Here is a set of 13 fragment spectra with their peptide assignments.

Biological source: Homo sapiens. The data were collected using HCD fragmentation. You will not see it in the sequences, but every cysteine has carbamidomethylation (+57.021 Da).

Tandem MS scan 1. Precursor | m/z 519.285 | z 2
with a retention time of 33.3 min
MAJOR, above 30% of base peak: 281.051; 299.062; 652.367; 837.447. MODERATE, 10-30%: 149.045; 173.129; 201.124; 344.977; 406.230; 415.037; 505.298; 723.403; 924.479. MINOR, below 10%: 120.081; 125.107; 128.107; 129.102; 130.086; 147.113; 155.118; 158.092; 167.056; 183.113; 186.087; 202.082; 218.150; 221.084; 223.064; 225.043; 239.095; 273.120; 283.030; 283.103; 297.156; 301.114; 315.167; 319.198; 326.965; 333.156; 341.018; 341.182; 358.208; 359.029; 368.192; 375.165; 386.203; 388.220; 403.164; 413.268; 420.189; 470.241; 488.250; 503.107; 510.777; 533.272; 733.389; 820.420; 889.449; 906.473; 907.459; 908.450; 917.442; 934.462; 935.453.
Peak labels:
147.11 → y1 +K
218.15 → y2 +A
319.20 → y3 +T
406.23 → y4 +S
505.30 → y5 +V
652.37 → y6 +F
723.40 → y7 +A
837.45 → y8 +N
924.48 → y9 +S
201.12 → b2 +LS
315.17 → b3 +N
386.20 → b4 +A
533.27 → b5 +F
820.42 → b8 +VST
129.10 → y1-H2O
130.09 → y1-NH3
388.22 → y4-H2O
906.47 → y9-H2O
907.46 → y9-NH3
183.11 → b2-H2O
297.16 → b3-H2O
368.19 → b4-H2O
173.13 → a2
358.21 → a4
510.78 → parent-NH3++
158.09 → internal NA-CO
186.09 → internal NA
202.08 → internal SN
273.12 → internal SNA
333.16 → internal NAF
420.19 → internal SNAF
120.08 → imm. F
Peptide call: LSNAFVSTAK, probability 0.99
Source protein: Tudor-interacting repair regulator protein (NUDT16L1, Q9BRJ7); Protein positions: 161-170

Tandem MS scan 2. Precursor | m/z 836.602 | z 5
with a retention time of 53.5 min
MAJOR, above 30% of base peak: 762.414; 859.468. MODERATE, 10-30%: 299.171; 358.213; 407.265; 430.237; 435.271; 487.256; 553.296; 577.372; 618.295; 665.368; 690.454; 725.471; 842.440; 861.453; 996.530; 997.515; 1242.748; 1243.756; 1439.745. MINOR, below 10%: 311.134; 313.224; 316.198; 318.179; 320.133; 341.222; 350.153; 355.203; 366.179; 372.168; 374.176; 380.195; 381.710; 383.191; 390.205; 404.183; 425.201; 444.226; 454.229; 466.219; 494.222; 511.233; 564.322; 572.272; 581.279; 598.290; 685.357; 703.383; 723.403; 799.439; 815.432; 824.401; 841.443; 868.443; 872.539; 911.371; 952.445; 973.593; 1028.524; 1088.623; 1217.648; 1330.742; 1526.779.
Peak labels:
435.27 → y3 +FIR
665.37 → y5 +TE
762.41 → y6 +P
381.71 → y6++
859.47 → y7 +P
430.24 → y7++
996.53 → y8 +H
1439.75 → y12
1526.78 → y13 +S
350.15 → b3 +AMF
842.44 → y7-NH3
358.21 → internal PFL
366.18 → internal DIH
372.17 → internal FHS
374.18 → internal LEM
380.20 → internal IHE
390.21 → internal FLE
425.20 → internal PPTE
444.23 → internal PAFQ
487.26 → internal PFLE
511.23 → internal EMIH
572.27 → internal PPTEF
581.28 → internal PAFQH
618.30 → internal PFLEM
685.36 → internal PPTEFI
Peptide call: AMFQPFLEMIHEAQQAMDIHFHSPAFQHPPTEFIR, probability 0.90
Source protein: Clusterin (CLU, P10909); Protein positions: 242-276

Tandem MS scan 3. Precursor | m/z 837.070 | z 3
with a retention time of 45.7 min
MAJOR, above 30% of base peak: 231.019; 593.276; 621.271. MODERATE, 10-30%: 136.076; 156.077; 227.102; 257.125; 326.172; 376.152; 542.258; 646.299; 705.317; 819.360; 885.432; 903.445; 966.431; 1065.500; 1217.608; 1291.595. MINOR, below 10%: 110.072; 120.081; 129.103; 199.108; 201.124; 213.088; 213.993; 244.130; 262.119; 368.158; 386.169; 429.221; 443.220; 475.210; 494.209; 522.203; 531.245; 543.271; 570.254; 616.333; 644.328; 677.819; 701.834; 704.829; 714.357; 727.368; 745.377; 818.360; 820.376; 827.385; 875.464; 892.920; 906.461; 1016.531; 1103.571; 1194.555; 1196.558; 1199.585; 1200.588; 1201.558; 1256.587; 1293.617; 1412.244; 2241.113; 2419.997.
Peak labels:
156.08 → y1 +H
257.13 → y2 +T
386.17 → y3 +E
542.26 → y5 +GV
705.32 → y6 +Y
819.36 → y7 +N
966.43 → y8 +F
1065.50 → y9 +V
1194.56 → y10 +E
1291.60 → y11 +P
646.30 → y11++
531.25 → b5
644.33 → b6 +I
745.38 → b7 +T
903.45 → b9 +GT
1016.53 → b10 +L
1103.57 → b11 +S
1217.61 → b12 +N
368.16 → y3-H2O
475.21 → y8-NH3++
727.37 → b7-H2O
885.43 → b9-H2O
443.22 → b9-H2O++
543.27 → b11-H2O++
1199.59 → b12-H2O
1200.59 → b12-NH3
616.33 → a6
199.11 → internal PE-CO
201.12 → internal LS
227.10 → internal PE
244.13 → internal DK
262.12 → internal FN
326.17 → internal PEV
110.07 → imm. H
120.08 → imm. F
136.08 → imm. Y
Peptide call: ATDKDITGTLSNPEVFNYGVETH picked at isotope +1, probability 0.90
Source protein: Ribosyldihydronicotinamide dehydrogenase [quinone] (NQO2, P16083); Protein positions: 51-73

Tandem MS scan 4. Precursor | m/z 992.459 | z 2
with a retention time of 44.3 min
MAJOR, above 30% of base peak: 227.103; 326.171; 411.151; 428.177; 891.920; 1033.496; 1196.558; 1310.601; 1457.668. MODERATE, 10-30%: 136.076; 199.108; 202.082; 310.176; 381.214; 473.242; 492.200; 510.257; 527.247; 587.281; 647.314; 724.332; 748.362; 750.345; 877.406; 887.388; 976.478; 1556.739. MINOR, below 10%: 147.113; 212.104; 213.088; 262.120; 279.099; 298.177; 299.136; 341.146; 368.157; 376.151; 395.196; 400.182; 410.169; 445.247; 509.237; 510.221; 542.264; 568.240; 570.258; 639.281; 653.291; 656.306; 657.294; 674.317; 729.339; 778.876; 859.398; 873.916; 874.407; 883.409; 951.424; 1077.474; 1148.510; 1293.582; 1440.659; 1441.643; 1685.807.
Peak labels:
147.11 → y1 +K
310.18 → y2 +Y
381.21 → y3 +A
510.26 → y4 +E
647.31 → y5 +H
748.36 → y6 +T
877.41 → y7 +E
976.48 → y8 +V
1033.50 → y9 +G
1196.56 → y10 +Y
1310.60 → y11 +N
1457.67 → y12 +F
729.34 → y12++
1556.74 → y13 +V
778.88 → y13++
891.92 → y15++ +PE
202.08 → b2 +SN
299.14 → b3 +P
428.18 → b4 +E
527.25 → b5 +V
674.32 → b6 +F
951.42 → b8 +NY
859.40 → y7-H2O
1293.58 → y11-NH3
883.41 → y15-NH3++
410.17 → b4-H2O
411.15 → b4-NH3
509.24 → b5-H2O
510.22 → b5-NH3
656.31 → b6-H2O
657.29 → b6-NH3
400.18 → a4
199.11 → internal PE-CO
212.10 → internal NP
227.10 → internal PE
262.12 → internal FN
326.17 → internal PEV
341.15 → internal NPE
368.16 → internal ETH
473.24 → internal PEVF
587.28 → internal PEVFN
750.35 → internal PEVFNY
136.08 → imm. Y
Peptide call: SNPEVFNYGVETHEAYK, probability 0.99
Source protein: Ribosyldihydronicotinamide dehydrogenase [quinone] (NQO2, P16083); Protein positions: 61-77

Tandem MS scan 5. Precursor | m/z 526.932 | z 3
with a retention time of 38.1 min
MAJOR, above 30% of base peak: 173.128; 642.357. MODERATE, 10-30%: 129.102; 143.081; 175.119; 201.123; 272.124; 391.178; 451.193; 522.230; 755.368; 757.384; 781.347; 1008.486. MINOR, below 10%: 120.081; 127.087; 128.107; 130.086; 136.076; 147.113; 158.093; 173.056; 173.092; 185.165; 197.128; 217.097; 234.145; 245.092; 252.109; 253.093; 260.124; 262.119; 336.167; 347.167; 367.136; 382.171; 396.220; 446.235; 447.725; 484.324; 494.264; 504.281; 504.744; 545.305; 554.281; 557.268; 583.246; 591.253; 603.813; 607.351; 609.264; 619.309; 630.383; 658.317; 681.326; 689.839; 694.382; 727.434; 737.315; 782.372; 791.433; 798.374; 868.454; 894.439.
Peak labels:
175.12 → y1 +R
347.17 → y3 +GD
446.24 → y4 +V
545.31 → y5 +V
642.36 → y6 +P
757.38 → y7 +D
894.44 → y8 +H
447.73 → y8++
1008.49 → y9 +N
504.74 → y9++
554.28 → y10++ +V
603.81 → y11++ +V
689.84 → y13++ +GD
201.12 → b2 +SI
158.09 → y1-NH3
681.33 → y13-NH3++
173.13 → a2
173.06 → internal GD
197.13 → internal PV
252.11 → internal NH
253.09 → internal HD
272.12 → internal GDV
367.14 → internal NHD
Peptide call: SIGDVVNHDPVVGDR, probability 0.99
Source protein: Glycogen phosphorylase, brain form (PYGB, P11216); Protein positions: 626-640

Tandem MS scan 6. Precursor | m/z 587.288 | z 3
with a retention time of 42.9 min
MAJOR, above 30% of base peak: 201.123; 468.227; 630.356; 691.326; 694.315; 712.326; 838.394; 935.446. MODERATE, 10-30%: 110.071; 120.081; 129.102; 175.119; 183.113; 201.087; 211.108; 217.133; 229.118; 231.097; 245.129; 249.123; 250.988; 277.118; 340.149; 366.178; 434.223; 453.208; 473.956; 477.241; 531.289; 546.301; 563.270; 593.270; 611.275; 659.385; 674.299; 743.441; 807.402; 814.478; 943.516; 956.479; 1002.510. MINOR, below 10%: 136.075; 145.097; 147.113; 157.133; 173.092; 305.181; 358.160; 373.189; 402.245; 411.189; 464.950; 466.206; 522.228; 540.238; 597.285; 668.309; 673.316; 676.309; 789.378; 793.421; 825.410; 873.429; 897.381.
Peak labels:
147.11 → y1 +K
305.18 → y3 +GT
434.22 → y4 +E
563.27 → y5 +E
691.33 → y6 +Q
838.39 → y7 +F
935.45 → y8 +P
468.23 → y8++
229.12 → b2 +DL
366.18 → b3 +H
453.21 → b4 +S
540.24 → b5 +S
611.28 → b6 +A
712.33 → b7 +T
825.41 → b8 +I
129.10 → y1-H2O
673.32 → y6-H2O
674.30 → y6-NH3
411.19 → y7-NH3++
211.11 → b2-H2O
522.23 → b5-H2O
593.27 → b6-H2O
694.32 → b7-H2O
807.40 → b8-H2O
201.12 → a2
145.10 → internal AT-CO
173.09 → internal AT
217.13 → internal PF-CO
245.13 → internal PF
373.19 → internal PFQ
110.07 → imm. H
120.08 → imm. F
Peptide call: DLHSSATIPFQEEGTK, probability 0.99
Source protein: Connector enhancer of kinase suppressor of ras 3 (CNKSR3, Q6P9H4); Protein positions: 510-525

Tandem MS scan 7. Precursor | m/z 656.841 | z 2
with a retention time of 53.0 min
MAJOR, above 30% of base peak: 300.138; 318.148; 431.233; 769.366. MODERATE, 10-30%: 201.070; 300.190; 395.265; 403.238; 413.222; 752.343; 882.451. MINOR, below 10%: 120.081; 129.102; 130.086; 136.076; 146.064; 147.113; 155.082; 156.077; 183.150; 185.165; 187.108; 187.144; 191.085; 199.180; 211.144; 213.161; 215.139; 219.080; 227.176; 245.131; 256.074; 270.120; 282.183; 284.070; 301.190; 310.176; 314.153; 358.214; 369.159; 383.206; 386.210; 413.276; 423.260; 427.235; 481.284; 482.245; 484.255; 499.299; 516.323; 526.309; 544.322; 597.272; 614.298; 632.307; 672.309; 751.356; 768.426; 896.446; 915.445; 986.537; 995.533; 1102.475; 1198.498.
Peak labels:
156.08 → y1 +H
270.12 → y2 +N
383.21 → y3 +L
484.26 → y4 +T
672.31 → y6 +GM
769.37 → y7 +P
882.45 → y8 +I
995.53 → y9 +I
219.08 → b2 +MS
318.15 → b3 +V
431.23 → b4 +I
544.32 → b5 +I
751.36 → y7-H2O
752.34 → y7-NH3
201.07 → b2-H2O
300.14 → b3-H2O
413.22 → b4-H2O
526.31 → b5-H2O
191.09 → a2
403.24 → a4
516.32 → a5
155.08 → internal PG
183.15 → internal IP-CO
185.17 → internal VI-CO
187.11 → internal SV
187.14 → internal TL-CO
199.18 → internal II-CO
211.14 → internal IP
213.16 → internal VI
215.14 → internal TL
227.18 → internal II
282.18 → internal SVI-H2O
300.19 → internal SVI
413.28 → internal SVII
614.30 → internal PGMTLN
Peptide call: MSVIIPGMTLNH, probability 0.99
Source protein: Tubby-related protein 3 (TULP3, O75386); Protein positions: 321-332

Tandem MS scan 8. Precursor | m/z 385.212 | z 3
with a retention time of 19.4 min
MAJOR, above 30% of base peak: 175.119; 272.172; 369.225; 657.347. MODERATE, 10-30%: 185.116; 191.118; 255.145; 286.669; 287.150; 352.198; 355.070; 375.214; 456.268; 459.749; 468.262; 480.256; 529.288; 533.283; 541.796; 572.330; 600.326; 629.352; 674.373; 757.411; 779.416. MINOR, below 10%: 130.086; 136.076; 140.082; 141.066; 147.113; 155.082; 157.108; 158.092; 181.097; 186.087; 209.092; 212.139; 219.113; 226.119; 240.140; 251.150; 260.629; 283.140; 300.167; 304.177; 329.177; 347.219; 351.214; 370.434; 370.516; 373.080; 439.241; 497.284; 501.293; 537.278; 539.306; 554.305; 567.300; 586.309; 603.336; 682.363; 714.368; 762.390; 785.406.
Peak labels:
175.12 → y1 +R
272.17 → y2 +P
369.23 → y3 +P
185.12 → y3++
497.28 → y4 +Q
554.31 → y5 +G
682.36 → y7 +GA
779.42 → y8 +P
468.26 → y9++ +R
541.80 → y10++ +F
219.11 → b2 +AF
375.21 → b3 +R
529.29 → b5 +PG
600.33 → b6 +A
657.35 → b7 +G
329.18 → b7++
785.41 → b8 +Q
157.11 → y1-H2O
158.09 → y1-NH3
255.15 → y2-NH3
351.21 → y3-H2O
352.20 → y3-NH3
480.26 → y4-NH3
537.28 → y5-NH3
762.39 → y8-NH3
459.75 → y9-NH3++
533.28 → y10-NH3++
191.12 → a2
347.22 → a3
501.29 → a5
572.33 → a6
629.35 → a7
757.41 → a8
155.08 → internal PG
186.09 → internal GQ
226.12 → internal QP
283.14 → internal GQP
304.18 → internal FR
Peptide call: AFRPGAGQPPR, probability 0.99
Source protein: Small muscular protein (SMPX, Q9UHP9); Protein positions: 24-34

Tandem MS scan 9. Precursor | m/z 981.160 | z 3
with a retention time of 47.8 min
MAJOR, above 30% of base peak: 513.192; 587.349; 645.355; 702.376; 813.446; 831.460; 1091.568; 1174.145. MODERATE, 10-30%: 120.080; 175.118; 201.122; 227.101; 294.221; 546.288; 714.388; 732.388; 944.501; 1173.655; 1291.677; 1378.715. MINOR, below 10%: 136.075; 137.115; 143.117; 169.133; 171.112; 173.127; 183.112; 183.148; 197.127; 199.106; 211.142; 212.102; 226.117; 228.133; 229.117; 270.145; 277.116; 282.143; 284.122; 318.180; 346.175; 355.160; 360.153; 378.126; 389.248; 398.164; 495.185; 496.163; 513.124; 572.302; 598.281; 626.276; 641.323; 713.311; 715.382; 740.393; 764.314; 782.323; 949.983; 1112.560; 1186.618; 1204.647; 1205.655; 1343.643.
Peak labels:
175.12 → y1 +R
389.25 → y3 +TL
587.35 → y5 +PT
702.38 → y6 +D
944.50 → y8 +EL
1091.57 → y9 +F
546.29 → y9++
1204.65 → y10 +I
1291.68 → y11 +S
1378.72 → y12 +S
226.12 → b2-CH4SO
284.12 → internal PEG
398.16 → internal PEGN
513.19 → internal PEGND
626.28 → internal PEGNDI
120.08 → imm. F
136.08 → imm. Y
1205.66 → y10 M+1
Peptide call: (+43.01)-M(+15.99)VYSLVSVPEGNDISSIFELDPTTLR, probability 0.90
Source protein: Inositol 1,4,5-trisphosphate-gated calcium channel ITPR1 (ITPR1, Q14643); Protein positions: 351-376

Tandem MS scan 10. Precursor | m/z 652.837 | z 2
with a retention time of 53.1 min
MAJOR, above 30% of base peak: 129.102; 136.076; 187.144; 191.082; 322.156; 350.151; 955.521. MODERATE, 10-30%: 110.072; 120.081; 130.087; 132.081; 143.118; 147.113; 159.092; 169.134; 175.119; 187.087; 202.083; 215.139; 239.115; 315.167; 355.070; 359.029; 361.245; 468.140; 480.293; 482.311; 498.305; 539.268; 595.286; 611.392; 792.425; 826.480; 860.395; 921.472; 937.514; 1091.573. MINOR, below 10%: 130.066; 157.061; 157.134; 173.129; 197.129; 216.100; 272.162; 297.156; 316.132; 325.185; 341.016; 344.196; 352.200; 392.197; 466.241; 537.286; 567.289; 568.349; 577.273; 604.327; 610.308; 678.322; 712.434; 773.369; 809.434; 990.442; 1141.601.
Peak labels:
147.11 → y1 +K
361.25 → y3 +TL
498.31 → y4 +H
611.39 → y5 +L
712.43 → y6 +T
826.48 → y7 +N
955.52 → y8 +E
1141.60 → y9 +W
350.15 → b2 +YW
129.10 → y1-H2O
130.09 → y1-NH3
480.29 → y4-H2O
937.51 → y8-H2O
322.16 → a2
187.14 → internal TL-CO
197.13 → internal TL-H2O
215.14 → internal TL
216.10 → internal NT
239.12 → internal HT
316.13 → internal WE
352.20 → internal TLH
466.24 → internal NTLH
110.07 → imm. H
136.08 → imm. Y
159.09 → imm. W
Peptide call: YWENTLHTLK, probability 0.99
Source protein: Nuclear pore complex protein Nup107 (NUP107, P57740); Protein positions: 296-305

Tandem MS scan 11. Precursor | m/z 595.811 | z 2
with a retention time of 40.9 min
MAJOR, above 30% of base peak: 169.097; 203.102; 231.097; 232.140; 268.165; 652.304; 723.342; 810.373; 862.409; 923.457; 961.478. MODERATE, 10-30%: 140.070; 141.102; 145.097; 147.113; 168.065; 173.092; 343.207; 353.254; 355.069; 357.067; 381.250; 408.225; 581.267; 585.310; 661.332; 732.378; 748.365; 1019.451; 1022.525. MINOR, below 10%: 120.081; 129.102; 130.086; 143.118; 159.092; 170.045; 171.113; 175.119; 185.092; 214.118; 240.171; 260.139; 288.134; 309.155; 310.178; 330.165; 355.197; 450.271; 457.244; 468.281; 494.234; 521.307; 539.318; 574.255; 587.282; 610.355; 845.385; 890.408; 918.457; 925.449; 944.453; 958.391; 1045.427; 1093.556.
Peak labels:
175.12 → y1 +R
232.14 → y2 +G
494.23 → y4 +FD
581.27 → y5 +S
652.30 → y6 +A
723.34 → y7 +A
810.37 → y8 +S
923.46 → y9 +L
1022.53 → y10 +V
1093.56 → y11 +A
169.10 → b2 +PA
268.17 → b3 +V
381.25 → b4 +L
468.28 → b5 +S
539.32 → b6 +A
610.36 → b7 +A
450.27 → b5-H2O
521.31 → b6-H2O
141.10 → a2
240.17 → a3
353.25 → a4
143.12 → internal AV-CO
171.11 → internal AV
120.08 → imm. F
Peptide call: PAVLSAASFDGR, probability 0.99
Source protein: Protein transport protein Sec31A (SEC31A, O94979); Protein positions: 316-327

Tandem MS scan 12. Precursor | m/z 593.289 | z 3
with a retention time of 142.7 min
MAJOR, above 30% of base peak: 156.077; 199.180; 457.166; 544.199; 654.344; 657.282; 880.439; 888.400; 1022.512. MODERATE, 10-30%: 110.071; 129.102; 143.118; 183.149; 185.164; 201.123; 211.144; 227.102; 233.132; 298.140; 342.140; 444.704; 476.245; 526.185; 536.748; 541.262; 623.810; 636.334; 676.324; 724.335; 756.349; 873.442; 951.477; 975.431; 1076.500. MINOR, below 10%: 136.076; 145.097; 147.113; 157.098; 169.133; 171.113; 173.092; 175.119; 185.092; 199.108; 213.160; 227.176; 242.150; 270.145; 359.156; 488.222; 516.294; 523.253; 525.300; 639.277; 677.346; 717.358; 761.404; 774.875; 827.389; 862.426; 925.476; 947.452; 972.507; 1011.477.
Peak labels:
156.08 → y1 +H
342.14 → y3 +GE
457.17 → y4 +N(+0.98)
544.20 → y5 +S
657.28 → y6 +I
756.35 → y7 +V
827.39 → y8 +A
211.14 → b2 +LP
525.30 → b6
654.34 → b7 +E
880.44 → b9 +PE
951.48 → b10 +A
1022.51 → b11 +A
526.19 → y5-H2O
639.28 → y6-H2O
636.33 → b7-H2O
862.43 → b9-H2O
183.15 → a2
143.12 → internal AV-CO
145.10 → internal AT-CO
171.11 → internal AV
173.09 → internal AT
185.16 → internal VI-CO
199.11 → internal EP-CO
201.12 → internal IS
213.16 → internal VI
227.10 → internal EP
242.15 → internal AAV
270.15 → internal PAT
298.14 → internal AEP
541.26 → internal PATAAE
110.07 → imm. H
Peptide call: LPATAAEPEAAVISN(+0.98)GEH, probability 0.99
Source protein: Hydroxymethylglutaryl-CoA synthase, cytoplasmic (HMGCS1, Q01581); Protein positions: 503-520

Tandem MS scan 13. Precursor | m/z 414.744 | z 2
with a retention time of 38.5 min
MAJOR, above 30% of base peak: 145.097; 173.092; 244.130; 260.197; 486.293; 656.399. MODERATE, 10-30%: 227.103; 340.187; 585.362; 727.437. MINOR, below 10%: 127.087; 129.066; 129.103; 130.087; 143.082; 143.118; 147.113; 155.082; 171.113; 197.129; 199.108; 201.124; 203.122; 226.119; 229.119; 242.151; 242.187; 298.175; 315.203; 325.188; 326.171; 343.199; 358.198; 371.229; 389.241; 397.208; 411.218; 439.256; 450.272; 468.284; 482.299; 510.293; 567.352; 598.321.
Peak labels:
147.11 → y1 +K
260.20 → y2 +L
389.24 → y3 +E
486.29 → y4 +P
585.36 → y5 +V
656.40 → y6 +A
727.44 → y7 +A
173.09 → b2 +TA
244.13 → b3 +A
343.20 → b4 +V
129.10 → y1-H2O
130.09 → y1-NH3
242.19 → y2-H2O
371.23 → y3-H2O
468.28 → y4-H2O
567.35 → y5-H2O
155.08 → b2-H2O
226.12 → b3-H2O
325.19 → b4-H2O
145.10 → a2
315.20 → a4
143.08 → internal AA
143.12 → internal AV-CO
171.11 → internal AV
197.13 → internal VP
199.11 → internal PE-CO
227.10 → internal PE
242.15 → internal AAV
326.17 → internal VPE
340.19 → internal PEL
397.21 → internal AVPE
439.26 → internal VPEL
Peptide call: TAAVPELK, probability 0.99
Source protein: Tudor-interacting repair regulator protein (NUDT16L1, Q9BRJ7); Protein positions: 3-10